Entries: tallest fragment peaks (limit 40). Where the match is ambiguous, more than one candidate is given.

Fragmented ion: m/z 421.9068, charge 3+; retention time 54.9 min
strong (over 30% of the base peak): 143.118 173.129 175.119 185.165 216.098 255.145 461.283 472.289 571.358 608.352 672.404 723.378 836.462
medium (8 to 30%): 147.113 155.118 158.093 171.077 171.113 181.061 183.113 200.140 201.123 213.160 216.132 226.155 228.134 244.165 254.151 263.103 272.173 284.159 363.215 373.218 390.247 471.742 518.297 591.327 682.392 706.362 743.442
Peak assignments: y1 = 175.119 | y3 = 390.247 | y4 = 461.283 | y5 = 608.352 | y6 = 723.378 | y7 = 836.462 | b2 = 213.160 | y1-NH3 = 158.093 | y3-NH3 = 373.218 | y5-NH3 = 591.327 | a2 = 185.165 | int VT-CO = 173.129 | int VT-H2O = 183.113 | int NL-CO = 200.140 | int VT = 201.123 | int TN = 216.098 | int SK = 216.132 | int NL = 228.134 | int DF = 263.103
Peptide candidates: {"LVTNLDFASKR": "confident, 99%"}
Elemental formula: C56H94N16O17
Calculated mass: 1262.6983 Da
Precursor error: +0.2 ppm
Share of listed intensity explained: 62%
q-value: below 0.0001
Protein: Beta-hexosaminidase (HEXA, A0A5F5PPC4)
Protein positions: 489-499

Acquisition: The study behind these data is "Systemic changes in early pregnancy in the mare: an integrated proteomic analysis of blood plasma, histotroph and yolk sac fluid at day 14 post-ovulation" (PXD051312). Derived from Equus caballus. The study examines systemic proteome changes in early equine pregnancy by comparing blood plasma from pregnant and non-pregnant Thoroughbred mares at day 14 after ovulation. Plasma results were aligned with proteomes of uterine fluid (histotroph) and conceptus yolk sac fluid from 14-day pregnant mares. Enzyme used for proteolysis: trypsin. The peptide ions were fragmented by HCD.